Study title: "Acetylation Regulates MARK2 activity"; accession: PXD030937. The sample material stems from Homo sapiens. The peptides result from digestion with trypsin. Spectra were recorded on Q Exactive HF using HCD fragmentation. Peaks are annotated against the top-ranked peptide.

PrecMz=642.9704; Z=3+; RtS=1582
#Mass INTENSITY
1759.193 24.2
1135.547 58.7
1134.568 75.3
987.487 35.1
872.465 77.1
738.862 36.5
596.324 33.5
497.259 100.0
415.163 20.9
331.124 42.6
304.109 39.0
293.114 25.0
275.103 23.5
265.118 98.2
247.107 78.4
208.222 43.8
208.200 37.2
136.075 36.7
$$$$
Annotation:
mz,ion
497.26,y4
265.12,a2
872.47,y7
1134.57,y9
331.12,int SGGE
136.08,Y immonium
738.86,y13(2+)
987.49,y8
596.32,y5
293.11,b2
275.10,b2-H2O
Proposed sequence: EYASGGEVFDYLVAH[+57.0215]GR
Est. probability: 0.35
Other possibilities: anything else (0.65)